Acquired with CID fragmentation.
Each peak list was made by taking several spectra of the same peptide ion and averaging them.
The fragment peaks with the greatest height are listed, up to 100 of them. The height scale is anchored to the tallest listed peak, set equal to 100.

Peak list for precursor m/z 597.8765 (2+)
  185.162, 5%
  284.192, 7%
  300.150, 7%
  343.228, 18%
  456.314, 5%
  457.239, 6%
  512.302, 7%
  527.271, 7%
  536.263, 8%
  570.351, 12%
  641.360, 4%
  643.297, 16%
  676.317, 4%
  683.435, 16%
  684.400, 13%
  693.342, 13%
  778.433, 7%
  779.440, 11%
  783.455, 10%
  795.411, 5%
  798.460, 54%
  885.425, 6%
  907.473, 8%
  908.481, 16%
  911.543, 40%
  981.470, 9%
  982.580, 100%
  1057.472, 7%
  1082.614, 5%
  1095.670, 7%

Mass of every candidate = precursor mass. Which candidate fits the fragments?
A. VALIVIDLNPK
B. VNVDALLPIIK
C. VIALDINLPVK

Choice C (VIALDINLPVK).

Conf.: almost certain, 99%
Matched peaks:
  343.228 y3
  456.314 y4
  570.351 y5
  683.435 y6
  798.460 y7
  911.543 y8
  982.580 y9
  1095.670 y10
  284.192 b3
  512.302 b5
  185.162 a2
  300.150 internal-ALD